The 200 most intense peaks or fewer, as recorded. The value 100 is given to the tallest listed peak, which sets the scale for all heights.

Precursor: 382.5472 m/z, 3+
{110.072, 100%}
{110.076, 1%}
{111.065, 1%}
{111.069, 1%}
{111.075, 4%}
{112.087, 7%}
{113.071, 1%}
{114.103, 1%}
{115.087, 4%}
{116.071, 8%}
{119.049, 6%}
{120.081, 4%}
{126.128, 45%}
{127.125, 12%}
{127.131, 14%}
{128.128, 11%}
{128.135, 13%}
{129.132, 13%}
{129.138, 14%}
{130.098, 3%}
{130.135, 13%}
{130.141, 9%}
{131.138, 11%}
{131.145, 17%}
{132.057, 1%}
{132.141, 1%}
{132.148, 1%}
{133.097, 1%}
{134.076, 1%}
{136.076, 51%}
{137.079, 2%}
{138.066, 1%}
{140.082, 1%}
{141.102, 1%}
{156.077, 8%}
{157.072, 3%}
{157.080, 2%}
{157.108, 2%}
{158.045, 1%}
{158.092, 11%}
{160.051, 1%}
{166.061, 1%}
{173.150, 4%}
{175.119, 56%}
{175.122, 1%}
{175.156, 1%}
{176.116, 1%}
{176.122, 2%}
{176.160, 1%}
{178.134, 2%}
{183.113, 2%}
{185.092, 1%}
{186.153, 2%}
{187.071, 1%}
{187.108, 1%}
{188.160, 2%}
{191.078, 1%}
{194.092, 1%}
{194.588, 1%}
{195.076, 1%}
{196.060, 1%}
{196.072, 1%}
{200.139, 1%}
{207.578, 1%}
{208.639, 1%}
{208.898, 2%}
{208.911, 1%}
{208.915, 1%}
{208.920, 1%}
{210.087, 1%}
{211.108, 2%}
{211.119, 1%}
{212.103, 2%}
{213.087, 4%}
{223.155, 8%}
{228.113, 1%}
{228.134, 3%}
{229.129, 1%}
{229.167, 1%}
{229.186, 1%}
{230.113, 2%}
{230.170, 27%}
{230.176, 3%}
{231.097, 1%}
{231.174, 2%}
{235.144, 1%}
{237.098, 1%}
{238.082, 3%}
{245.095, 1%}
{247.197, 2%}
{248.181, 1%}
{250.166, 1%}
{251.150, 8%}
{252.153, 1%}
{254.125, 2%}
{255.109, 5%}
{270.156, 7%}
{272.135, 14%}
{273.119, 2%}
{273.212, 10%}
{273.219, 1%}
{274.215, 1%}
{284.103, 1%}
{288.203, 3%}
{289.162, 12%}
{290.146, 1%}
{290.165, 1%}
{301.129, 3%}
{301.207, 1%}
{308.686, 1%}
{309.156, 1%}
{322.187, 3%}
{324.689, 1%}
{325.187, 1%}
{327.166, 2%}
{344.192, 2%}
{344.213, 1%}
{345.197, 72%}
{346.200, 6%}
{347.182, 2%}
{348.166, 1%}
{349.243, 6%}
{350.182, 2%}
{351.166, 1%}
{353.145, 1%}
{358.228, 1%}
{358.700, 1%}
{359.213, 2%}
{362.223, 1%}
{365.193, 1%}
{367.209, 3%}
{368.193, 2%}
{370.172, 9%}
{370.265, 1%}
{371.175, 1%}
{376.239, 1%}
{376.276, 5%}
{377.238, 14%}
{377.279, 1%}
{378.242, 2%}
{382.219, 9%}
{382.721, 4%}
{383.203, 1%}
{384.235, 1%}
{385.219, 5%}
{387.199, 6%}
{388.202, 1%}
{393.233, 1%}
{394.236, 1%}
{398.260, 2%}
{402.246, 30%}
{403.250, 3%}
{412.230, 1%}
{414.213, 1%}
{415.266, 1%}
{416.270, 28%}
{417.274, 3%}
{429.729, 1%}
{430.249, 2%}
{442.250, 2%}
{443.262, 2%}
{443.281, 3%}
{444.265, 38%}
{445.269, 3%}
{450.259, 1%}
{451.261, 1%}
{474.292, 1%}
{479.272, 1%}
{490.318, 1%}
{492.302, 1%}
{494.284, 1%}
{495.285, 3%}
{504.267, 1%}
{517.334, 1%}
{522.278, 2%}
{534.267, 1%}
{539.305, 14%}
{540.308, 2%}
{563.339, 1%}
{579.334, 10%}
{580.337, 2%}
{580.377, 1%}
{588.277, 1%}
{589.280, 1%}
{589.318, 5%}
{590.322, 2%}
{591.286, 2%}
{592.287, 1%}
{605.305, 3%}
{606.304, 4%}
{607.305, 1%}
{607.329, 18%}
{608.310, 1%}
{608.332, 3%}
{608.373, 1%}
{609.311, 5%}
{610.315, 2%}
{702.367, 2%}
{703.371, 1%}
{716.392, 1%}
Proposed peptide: [TMT6plex]-DVYHLNR (near certain, 99%)
Molecular formula: C48[13C]4H81N14[15N]O14; Monoisotopic mass: 1144.6192 Da; Mass error: +0.5 ppm; Matched intensity: 73%
Fragment ions: Imm-H 110.072 | b1 345.197 | y1 175.119 | Imm-Y 136.076 | reporter 126.128 | b2 444.265 | y3 402.246 | a2 416.270 | intact tag 230.170 | b3 607.329 | reporter 131.145 | y2-NH3 272.135 | reporter 127.131 | reporter 129.138 | y4 539.305 | reporter 130.135 | reporter 128.135 | reporter 129.132 | reporter 127.125 | y2 289.162 | y1-NH3 158.092 | reporter 131.138 | reporter 128.128 | a3 579.334 | reporter 130.141 | int(HL-CO) 223.155 | int(HL) 251.150 | y4 2+ 270.156 | Imm-R-NH3 112.087 | b1 isotope 346.200 | b3-H2O 589.318 | y3-NH3 385.219 | b2 isotope 445.269 | int(LN) 228.134 | int(YH) 301.129 | a2 isotope 417.274 | y3 isotope 403.250 | b3 isotope 608.332 | Imm-Y isotope 137.079 | y1-H2O 157.108 | y5 702.367 | y4-NH3 522.278 | intact tag isotope 231.174 | y4 isotope 540.308 | a3 isotope 580.337 | b3-H2O isotope 590.322 | int(HLN) 365.193 | int(YHL) 414.213 | y3-H2O 384.235 | reporter isotope 132.148 | y2 isotope 290.165 | int(HL) isotope 252.153 | y5 isotope 703.371 | reporter isotope 132.141 | int(LN-CO) 200.139

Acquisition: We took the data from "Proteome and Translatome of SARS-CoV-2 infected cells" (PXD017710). Organism: Homo sapiens. Sample details: run type: fraction series; material: cells; fraction: 3. The enzyme used for digestion was trypsin. Acquisition details: instrument Q Exactive HF, fragmentation HCD.